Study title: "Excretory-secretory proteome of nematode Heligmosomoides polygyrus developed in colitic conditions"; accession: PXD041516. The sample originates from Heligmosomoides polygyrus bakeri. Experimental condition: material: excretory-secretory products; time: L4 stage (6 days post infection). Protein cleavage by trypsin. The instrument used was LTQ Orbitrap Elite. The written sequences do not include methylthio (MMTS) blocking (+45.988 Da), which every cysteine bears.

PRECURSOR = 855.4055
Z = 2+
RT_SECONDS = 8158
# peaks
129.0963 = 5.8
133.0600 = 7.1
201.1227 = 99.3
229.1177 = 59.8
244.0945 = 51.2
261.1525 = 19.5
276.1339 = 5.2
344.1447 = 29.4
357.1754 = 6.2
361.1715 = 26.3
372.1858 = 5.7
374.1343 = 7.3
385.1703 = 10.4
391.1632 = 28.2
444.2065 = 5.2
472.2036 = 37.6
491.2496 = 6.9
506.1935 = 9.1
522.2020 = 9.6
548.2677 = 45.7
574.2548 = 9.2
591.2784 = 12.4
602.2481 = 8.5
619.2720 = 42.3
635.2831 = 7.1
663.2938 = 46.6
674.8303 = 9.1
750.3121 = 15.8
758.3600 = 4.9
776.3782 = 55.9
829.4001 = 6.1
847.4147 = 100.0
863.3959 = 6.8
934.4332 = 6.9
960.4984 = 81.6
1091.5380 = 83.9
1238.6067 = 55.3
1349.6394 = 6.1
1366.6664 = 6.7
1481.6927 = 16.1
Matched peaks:
- y2 +NK, 261.1525
- y4 +TE, 491.2496
- y5 +G, 548.2677
- y6 +D, 663.2938
- y7 +L, 776.3782
- y8 +A, 847.4147
- y9 +L, 960.4984
- y10 +M, 1091.5380
- y11 +F, 1238.6067
- y12 +Q, 1366.6664
- y13 +D, 1481.6927
- b2 +DI, 229.1177
- b3 +D, 344.1447
- b4 +Q, 472.2036
- b5 +F, 619.2720
- b6 +M, 750.3121
- b7 +L, 863.3959
- b8 +A, 934.4332
- y3-H2O, 372.1858
- y7-H2O, 758.3600
- y8-H2O, 829.4001
- y12-NH3, 1349.6394
- y12-H2O++, 674.8303
- b5-NH3, 602.2481
- a2, 201.1227
- a4, 444.2065
- a5, 591.2784
- internal DQ, 244.0945
- internal QF, 276.1339
- internal IDQ, 357.1754
- internal DQF, 391.1632
- internal DQFM, 522.2020
Best candidate: DIDQFMLALDGTENK
Match confidence: very strong
Mods: none | Calculated mass: 1708.7978 Da | Precursor error: -0.8 ppm | Cleavages seen: 11 of 14 | Source protein: Enolase (HPBE_LOCUS19274, A0A183GB30) | Residues: 89-103 | Protein's organism: Heligmosomoides polygyrus | Observed mass: 1708.796 Da | Order not shown by the fragments: D1-I2, T12-E13, N14-K15